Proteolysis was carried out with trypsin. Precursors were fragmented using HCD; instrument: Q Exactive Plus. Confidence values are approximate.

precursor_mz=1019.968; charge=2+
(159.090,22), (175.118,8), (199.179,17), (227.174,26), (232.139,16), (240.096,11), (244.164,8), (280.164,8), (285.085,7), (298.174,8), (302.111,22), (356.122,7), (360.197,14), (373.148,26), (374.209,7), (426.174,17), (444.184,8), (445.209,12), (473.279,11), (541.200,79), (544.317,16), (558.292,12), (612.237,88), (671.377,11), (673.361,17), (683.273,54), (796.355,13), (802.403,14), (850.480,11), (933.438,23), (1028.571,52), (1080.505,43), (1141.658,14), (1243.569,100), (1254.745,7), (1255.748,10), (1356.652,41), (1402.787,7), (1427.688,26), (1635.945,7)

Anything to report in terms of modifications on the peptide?
Yes; cyclisation to pyroglutamate on the N-terminus.

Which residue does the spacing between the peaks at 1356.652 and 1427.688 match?
That is a gap of 71.036, so it matches alanine (A) (residue mass 71.037).

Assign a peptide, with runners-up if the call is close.
(-17.03)-QQWDAAIYFMEEALQGR
Estimated probability: 0.99

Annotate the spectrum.
175.118 (y1+) | 232.139 (y2+) | 360.197 (y3+) | 473.279 (y4+) | 544.317 (y5+) | 673.361 (y6+) | 802.403 (y7+) | 933.438 (y8+) | 1080.505 (y9+) | 1243.569 (y10+) | 1356.652 (y11+) | 1427.688 (y12+) | 240.096 (b2+) | 426.174 (b3+) | 541.200 (b4+) | 612.237 (b5+) | 683.273 (b6+) | 796.355 (b7+) | 302.111 (WD internal) | 373.148 (WDA internal) | 444.184 (WDAA internal) | 159.090 (imm W)

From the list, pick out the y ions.
y1, y2, y3, y4, y5, y6, y7, y8, y9, y10, y11 and y12.

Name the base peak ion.
The peak at m/z 1243.569 is assigned to y10+, which represents the last 10 residues (YFMEEALQGR), charge 1+.